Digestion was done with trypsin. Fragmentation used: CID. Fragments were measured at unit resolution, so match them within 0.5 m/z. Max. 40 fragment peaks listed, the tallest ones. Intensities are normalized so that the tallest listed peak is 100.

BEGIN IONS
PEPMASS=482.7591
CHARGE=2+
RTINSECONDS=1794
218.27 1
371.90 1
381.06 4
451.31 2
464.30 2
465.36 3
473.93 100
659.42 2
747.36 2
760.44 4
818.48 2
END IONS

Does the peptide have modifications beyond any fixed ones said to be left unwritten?
Negative.

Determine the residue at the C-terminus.
That is lysine (K).

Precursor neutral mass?
963.504 Da, where the mass equals 2 times (m/z − 1.00728).

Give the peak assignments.
218.27 [y2], 760.44 [y7], 381.06 [y7^2], 747.36 [b7], 818.48 [b8], 473.93 [precursor-18^2]

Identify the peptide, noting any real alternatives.
GFTQEAIAK
Estimated confidence: 99%
Could also be: -

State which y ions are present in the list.
y2 and y7.

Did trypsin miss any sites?
The peptide contains none.

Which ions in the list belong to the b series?
b7 and b8.

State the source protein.
Listeria/Bacterioides repeat-containing protein (SAMN02745229_03511, A0A1M6DFM6, Butyrivibrio fibrisolvens), residues 1043 to 1051.